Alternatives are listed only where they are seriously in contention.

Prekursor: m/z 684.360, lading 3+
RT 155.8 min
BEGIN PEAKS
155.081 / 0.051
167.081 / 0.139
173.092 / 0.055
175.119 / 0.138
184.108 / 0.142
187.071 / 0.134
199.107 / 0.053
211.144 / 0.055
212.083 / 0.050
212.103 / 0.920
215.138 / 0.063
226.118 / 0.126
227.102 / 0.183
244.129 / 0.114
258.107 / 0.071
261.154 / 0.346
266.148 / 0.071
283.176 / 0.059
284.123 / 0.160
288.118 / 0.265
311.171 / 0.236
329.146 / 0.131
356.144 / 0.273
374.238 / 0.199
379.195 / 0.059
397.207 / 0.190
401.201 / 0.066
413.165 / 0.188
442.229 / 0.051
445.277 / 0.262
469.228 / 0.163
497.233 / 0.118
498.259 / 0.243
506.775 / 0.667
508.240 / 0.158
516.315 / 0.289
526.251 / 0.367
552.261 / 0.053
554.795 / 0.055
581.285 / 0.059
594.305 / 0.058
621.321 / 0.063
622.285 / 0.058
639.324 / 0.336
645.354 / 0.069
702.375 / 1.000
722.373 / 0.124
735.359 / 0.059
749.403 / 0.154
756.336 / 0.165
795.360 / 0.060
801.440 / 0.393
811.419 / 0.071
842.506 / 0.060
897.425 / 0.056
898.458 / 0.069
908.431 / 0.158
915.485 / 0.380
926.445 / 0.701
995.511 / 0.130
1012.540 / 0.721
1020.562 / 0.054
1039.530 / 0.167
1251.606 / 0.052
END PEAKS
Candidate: LGPEEITADIPNVGEAALNK
Probability: 99%
Molecular formula: C89H147N23O32; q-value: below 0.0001; From protein: DNA-directed RNA polymerase subunit beta (rpoB, Q51561); Protein positions: 850-869; Measured neutral mass: 2050.058 Da
Peak assignments: 155.08 [internal-GP]; 173.09 [internal-TA]; 184.11 [internal-PN-28]; 187.07 [internal-AD]; 199.11 [internal-PE-28]; 211.14 [internal-IP]; 212.10 [internal-PN]; 215.14 [internal-IT]; 227.10 [internal-PE]; 244.13 [y2-17]; 258.11 [internal-GEA]; 261.15 [y2]; 284.12 [internal-GPE]; 288.12 [internal-TAD]; 311.17 [internal-PNV]; 329.15 [internal-GEAA]; 356.14 [internal-PEE]; 374.24 [y3]; 379.20 [b4-18]; 397.21 [b4]; 401.20 [internal-ITAD]; 413.17 [internal-GPEE]; 445.28 [y4]; 469.23 [internal-PEEI]; 497.23 [internal-PNVGE]; 498.26 [y10-17^2+]; 506.78 [y10^2+]; 508.24 [b5-18]; 516.32 [y5]; 526.25 [b5]; 554.80 [y11-17^2+]; 621.32 [b6-18]; 645.35 [y6]; 702.38 [y7]; 722.37 [b7-18]; 801.44 [y8]; 811.42 [b8]; 898.46 [y9-17]; 908.43 [b9-18]; 915.49 [y9]; 926.45 [b9]; 995.51 [y10-17]; 1012.54 [y10]; 1039.53 [b10]

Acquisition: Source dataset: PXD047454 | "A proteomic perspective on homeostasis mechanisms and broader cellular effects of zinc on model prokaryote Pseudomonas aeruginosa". Source organism: Pseudomonas aeruginosa PAO1. Recorded for this sample: material: cells; medium: M9 minimal medium; time: 16 h (mid-log phase). Protease used: trypsin. The measurements were made on Q Exactive.